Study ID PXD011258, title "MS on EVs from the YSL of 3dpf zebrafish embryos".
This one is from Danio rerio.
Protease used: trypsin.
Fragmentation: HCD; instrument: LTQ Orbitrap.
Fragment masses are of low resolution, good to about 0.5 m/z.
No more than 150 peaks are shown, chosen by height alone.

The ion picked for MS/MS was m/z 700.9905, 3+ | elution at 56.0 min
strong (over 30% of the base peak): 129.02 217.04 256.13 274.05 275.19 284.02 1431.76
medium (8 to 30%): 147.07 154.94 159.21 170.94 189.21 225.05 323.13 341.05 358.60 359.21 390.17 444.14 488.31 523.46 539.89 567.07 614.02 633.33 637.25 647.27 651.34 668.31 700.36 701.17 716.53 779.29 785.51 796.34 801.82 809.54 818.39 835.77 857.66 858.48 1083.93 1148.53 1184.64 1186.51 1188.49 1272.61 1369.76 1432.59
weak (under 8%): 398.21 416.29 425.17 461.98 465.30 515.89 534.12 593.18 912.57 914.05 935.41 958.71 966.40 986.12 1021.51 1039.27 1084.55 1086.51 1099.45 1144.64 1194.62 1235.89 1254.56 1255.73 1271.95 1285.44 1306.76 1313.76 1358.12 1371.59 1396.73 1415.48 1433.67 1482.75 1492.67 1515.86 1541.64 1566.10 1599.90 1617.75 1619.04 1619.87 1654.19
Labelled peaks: 129.02 is y(1)-H2O, 147.07 is y(1), 159.21 is W immonium, 217.04 is b(2), 256.13 is b(3)-H2O, 274.05 is b(3), 275.19 is y(2), 390.17 is y(3), 539.89 is y(13)³⁺, 633.33 is y(5), 716.53 is y(12)²⁺, 779.29 is y(6)-NH3, 796.34 is y(6), 809.54 is y(13)²⁺, 857.66 is y(14)²⁺, 914.05 is b(16)²⁺, 1184.64 is y(10), 1254.56 is y(11)-NH3, 1431.76 is y(12), 1432.59 is y(12) iso1, 1617.75 is y(13)
Likeliest peptide: TDGLPWC[Carbamidomethyl]STTADYDKDKK - 99%
PTMs: carbamidomethylation on C7; Calculated mass: 2099.9470 Da; Explained intensity: 49%; Bonds covered: 11 of 17; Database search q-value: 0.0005; Protein's organism: Danio rerio; Measured neutral mass: 2099.950 Da; Residues whose order the peaks leave open: T1-D2, C7-S8, T9-D12, D14-K15